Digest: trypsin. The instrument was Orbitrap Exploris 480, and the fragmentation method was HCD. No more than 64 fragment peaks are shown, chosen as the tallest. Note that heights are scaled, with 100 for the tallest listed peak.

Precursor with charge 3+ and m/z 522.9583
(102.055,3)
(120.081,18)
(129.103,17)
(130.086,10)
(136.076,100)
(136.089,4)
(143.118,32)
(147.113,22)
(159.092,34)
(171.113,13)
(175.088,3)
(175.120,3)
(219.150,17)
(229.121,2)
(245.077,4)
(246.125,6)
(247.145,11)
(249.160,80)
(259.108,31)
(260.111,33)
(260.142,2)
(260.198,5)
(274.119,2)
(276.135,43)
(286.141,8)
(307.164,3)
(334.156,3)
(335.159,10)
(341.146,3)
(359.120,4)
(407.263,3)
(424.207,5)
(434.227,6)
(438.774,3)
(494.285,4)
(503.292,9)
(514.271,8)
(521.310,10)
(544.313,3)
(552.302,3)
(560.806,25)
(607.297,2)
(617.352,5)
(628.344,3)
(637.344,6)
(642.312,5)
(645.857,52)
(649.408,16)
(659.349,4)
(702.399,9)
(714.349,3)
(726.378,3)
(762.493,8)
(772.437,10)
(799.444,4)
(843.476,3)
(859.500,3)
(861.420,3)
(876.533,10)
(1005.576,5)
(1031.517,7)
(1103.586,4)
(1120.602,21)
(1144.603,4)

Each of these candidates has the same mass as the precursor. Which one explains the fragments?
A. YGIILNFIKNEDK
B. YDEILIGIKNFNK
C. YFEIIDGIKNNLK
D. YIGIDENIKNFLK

Select D (YIGIDENIKNFLK). Ion types: b and y; matched: 5 for A, 2 for B, 3 for C and 15 for D.

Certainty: 0.99
Peak assignments: 102.055 (imm E), 120.081 (imm F), 129.103 (y1-H2O), 130.086 (y1-NH3), 136.076 (imm Y), 143.118 (int IG-CO), 147.113 (y1), 171.113 (int IG), 229.121 (int ID), 245.077 (int DE), 249.160 (a2), 260.198 (y2), 286.141 (int GID), 359.120 (int DEN), 407.263 (y3), 438.774 (y7++), 494.285 (y8-H2O++), 503.292 (y8++), 521.310 (y4), 560.806 (y9++), 617.352 (y10++), 637.344 (y11-NH3++), 645.857 (y11++), 649.408 (y5), 702.399 (y12++), 762.493 (y6), 859.500 (y7-NH3), 876.533 (y7), 1005.576 (y8), 1103.586 (y9-NH3), 1120.602 (y9)